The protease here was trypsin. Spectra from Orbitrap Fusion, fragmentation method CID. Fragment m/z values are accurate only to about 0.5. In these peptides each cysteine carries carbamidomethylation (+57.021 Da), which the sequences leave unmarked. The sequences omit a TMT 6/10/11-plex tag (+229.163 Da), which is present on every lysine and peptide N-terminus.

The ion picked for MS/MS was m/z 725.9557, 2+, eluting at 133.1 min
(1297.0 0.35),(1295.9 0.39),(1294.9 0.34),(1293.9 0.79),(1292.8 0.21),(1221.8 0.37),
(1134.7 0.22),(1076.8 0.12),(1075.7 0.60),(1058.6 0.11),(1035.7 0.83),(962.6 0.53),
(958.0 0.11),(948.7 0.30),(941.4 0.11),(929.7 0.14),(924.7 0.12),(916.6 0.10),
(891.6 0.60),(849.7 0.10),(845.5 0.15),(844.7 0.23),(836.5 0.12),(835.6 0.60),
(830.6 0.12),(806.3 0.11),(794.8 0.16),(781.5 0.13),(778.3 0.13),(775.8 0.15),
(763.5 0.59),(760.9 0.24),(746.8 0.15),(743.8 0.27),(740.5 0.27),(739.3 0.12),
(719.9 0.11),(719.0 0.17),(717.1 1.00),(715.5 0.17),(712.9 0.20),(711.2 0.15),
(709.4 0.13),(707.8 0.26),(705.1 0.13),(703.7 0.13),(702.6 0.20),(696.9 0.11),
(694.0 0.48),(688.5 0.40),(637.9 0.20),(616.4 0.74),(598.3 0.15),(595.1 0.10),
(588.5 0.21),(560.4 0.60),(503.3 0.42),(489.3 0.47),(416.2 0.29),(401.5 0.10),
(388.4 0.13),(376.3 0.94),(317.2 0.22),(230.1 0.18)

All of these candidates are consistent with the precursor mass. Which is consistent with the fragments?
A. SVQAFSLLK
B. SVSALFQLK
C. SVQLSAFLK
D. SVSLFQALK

(D)
b and y ion matches: 10 for A, 10 for B, 10 for C and 16 for D.

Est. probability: 99%
Interpreted peaks:
376.3: y1
489.3: y2
560.4: y3
688.5: y4
835.6: y5
948.7: y6
1035.7: y7
1134.7: y8
317.2: b1
416.2: b2
503.3: b3
616.4: b4
763.5: b5
891.6: b6
962.6: b7
1075.7: b8
1058.6: b8-NH3
388.4: a2
588.5: a4
717.1: parent-H2O 2+
836.5: y5 isotope
1076.8: b8 isotope